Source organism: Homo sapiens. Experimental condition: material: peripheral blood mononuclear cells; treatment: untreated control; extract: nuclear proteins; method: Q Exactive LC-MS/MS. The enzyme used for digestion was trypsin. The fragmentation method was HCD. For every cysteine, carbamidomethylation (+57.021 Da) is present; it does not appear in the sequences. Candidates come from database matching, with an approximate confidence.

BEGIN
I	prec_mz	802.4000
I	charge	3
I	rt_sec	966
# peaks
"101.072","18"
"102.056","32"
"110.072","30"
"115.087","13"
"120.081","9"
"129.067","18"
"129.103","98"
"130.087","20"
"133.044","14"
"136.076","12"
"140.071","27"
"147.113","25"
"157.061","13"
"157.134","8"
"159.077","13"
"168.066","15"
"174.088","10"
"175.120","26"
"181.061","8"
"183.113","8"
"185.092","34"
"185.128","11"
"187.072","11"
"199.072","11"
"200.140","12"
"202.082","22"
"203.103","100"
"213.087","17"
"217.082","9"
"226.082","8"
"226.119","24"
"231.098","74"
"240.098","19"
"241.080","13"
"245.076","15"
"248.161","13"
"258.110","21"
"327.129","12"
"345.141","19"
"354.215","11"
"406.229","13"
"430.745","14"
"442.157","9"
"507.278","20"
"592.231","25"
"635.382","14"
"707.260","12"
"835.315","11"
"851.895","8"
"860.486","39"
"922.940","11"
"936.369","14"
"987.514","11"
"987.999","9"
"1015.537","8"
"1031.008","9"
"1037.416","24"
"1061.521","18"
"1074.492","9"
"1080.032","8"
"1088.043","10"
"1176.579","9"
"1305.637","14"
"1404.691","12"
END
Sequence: TENSGEALAKVEDSNPQKTSATK, confident
Modified residues: none | Chemical formula: C98H165N29O41 | Intensity explained: 53% | From protein: Thymocyte nuclear protein 1 (THYN1, Q9P016) | Location: 25-47 | Order taken from the database: T1-E2, G5-K10, D13-N15, P16-Q17, S20-A21
Annotated peaks:
m/z 147.113: y1+ +K
m/z 248.161: y2+ +T
m/z 406.229: y4+ +SA
m/z 507.278: y5+ +T
m/z 635.382: y6+ +K
m/z 860.486: y8+ +PQ
m/z 430.745: y8++
m/z 1176.579: y11+ +DSN
m/z 1305.637: y12+ +E
m/z 1404.691: y13+ +V
m/z 987.514: y19++
m/z 1031.008: y20++ +S
m/z 1088.043: y21++ +N
m/z 231.098: b2+ +TE
m/z 345.141: b3+ +N
m/z 129.103: y1-H2O+
m/z 130.087: y1-NH3+
m/z 213.087: b2-H2O+
m/z 327.129: b3-H2O+
m/z 203.103: a2+
m/z 240.098: int. GEA-H2O
m/z 258.110: int. GEA
m/z 354.215: int. PQK
m/z 101.072: Q immonium
m/z 102.056: E immonium
Probably co-isolated: DPCQCVCHGSAVTTQDCCPR [z=3] - y1+ 175.120, y4+ 592.231, y5+ 707.260, y6+ 835.315, y7+ 936.369, y8+ 1037.416